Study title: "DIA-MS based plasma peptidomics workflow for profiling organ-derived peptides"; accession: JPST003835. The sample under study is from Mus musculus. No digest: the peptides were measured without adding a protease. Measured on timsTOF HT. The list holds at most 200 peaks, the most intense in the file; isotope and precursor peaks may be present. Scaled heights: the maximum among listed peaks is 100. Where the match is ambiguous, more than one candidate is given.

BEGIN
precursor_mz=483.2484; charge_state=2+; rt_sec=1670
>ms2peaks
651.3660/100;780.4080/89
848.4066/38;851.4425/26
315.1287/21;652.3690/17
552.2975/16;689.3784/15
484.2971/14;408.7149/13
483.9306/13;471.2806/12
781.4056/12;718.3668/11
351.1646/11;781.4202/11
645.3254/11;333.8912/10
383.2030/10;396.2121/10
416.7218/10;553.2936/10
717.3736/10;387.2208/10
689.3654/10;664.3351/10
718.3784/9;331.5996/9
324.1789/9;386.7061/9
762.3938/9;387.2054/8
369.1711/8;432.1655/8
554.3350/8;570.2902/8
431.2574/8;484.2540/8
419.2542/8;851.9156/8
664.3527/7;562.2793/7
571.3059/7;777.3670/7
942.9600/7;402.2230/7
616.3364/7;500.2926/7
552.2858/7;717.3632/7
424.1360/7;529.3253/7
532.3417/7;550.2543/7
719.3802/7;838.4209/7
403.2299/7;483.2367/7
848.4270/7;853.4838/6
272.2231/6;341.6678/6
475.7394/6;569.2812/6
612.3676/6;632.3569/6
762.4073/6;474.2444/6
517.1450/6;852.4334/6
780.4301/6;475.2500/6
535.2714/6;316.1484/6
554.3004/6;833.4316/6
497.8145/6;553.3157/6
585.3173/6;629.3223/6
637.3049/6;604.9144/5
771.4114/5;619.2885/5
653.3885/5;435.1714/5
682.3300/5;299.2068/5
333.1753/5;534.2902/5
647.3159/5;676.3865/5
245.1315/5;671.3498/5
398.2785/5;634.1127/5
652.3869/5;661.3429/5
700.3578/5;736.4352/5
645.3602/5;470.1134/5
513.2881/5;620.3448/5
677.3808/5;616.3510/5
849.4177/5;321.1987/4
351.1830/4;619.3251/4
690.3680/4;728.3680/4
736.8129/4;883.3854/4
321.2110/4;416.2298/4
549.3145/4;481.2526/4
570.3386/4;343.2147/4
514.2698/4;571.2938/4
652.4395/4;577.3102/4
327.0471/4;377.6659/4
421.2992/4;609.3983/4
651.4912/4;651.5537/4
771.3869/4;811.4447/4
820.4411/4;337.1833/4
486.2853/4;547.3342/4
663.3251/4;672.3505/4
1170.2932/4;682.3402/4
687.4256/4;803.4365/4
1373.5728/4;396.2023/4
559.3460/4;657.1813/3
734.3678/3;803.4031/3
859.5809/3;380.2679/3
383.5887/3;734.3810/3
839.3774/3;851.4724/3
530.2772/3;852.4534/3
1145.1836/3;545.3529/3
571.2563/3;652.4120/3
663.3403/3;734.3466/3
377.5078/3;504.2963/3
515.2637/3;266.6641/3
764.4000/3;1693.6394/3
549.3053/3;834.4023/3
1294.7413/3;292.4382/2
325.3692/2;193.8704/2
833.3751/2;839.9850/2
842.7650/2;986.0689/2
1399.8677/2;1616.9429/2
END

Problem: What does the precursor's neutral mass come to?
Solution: By the relation M = (m/z − 1.00728) × 2, M is 964.482 Da.

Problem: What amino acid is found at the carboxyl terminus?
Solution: V, that is, valine.

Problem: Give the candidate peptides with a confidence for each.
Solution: GGAEVRFMV - 99%

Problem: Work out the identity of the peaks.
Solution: 651.3660 = y5; 780.4080 = y6; 848.4066 = b8; 851.4425 = y7; 315.1287 = b4; 652.3690 = y5 13C; 552.2975 = y4; 781.4056 = y6 13C; 762.3938 = y6-H2O; 570.2902 = b6; 552.2858 = b6-H2O; 717.3632 = b7; 474.2444 = p-H2O^2; 535.2714 = y4-NH3; 833.4316 = y7-H2O; 571.2938 = b6 13C; 834.4023 = y7-NH3

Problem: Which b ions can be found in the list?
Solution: b4, b6, b7 and b8.

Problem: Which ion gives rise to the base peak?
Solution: Ion y5 is the peak at m/z 651.3660: the last 5 residues (VRFMV), charge 1+.